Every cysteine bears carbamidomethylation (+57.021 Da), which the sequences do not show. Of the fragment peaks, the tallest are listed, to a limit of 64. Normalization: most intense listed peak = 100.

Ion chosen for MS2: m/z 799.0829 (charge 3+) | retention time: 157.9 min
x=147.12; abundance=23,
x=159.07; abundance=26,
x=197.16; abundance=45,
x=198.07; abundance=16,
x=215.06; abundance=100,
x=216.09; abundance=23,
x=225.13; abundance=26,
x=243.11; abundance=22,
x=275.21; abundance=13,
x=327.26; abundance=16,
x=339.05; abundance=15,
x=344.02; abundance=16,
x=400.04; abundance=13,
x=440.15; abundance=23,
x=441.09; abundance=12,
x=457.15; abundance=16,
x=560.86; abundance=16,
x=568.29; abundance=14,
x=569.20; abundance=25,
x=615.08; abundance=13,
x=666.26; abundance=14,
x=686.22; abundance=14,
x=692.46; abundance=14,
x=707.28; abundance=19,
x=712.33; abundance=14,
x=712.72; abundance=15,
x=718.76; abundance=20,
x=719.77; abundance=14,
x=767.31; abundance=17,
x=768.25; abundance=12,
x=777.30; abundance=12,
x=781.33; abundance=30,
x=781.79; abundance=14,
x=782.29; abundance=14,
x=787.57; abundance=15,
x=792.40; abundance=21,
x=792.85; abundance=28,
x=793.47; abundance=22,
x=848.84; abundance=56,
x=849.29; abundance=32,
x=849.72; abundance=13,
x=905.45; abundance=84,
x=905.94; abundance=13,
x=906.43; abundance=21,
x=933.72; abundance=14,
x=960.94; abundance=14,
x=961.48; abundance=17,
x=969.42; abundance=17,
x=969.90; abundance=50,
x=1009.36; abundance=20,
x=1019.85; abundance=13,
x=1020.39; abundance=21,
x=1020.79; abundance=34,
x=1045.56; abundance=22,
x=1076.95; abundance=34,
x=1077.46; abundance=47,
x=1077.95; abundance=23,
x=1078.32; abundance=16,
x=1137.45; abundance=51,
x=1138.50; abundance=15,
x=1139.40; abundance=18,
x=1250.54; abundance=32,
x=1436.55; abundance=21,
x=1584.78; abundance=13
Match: EINTQILFWIQEITEM[Oxidation]DKK, 99%
Mods: oxidation on M16
Chemical formula: C108H171N25O34S
Calculated monoisotopic mass: 2394.2141 Da
Precursor mass error: +5.3 ppm
Explained intensity: 51%
Cleavages seen: 14 of 18
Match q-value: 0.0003
Protein match: Testis-expressed protein 30 (Tex30, Q3TUU5)
Residues: 207-225
Precursor neutral mass: 2394.227 Da
Order not shown by the fragments: E1-I2, E12-I13, E15-D17
Identified fragments:
y1	147.12
Imm-W	159.07
a2	215.06
b2-18	225.13
b2	243.11
y2	275.21
b3-18	339.05
b4-18	440.15
b5-18	568.29
y9^2 or b5-17	569.20
y5	666.26
y11^2	718.76
y6	767.31
y12^2	792.40
y13^2	848.84
y14^2	905.45
y15^2	969.90
y8	1009.36
y16^2	1020.39
y17^2	1077.46
y9	1137.45
y9 iso1	1138.50
y10	1250.54
y11	1436.55

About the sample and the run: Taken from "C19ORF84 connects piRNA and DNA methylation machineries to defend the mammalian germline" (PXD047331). Species sampled: Mus musculus. Digestion: trypsin. Instrument: Orbitrap Fusion Lumos, HCD. MS2 resolution: low (0.5 m/z tolerance).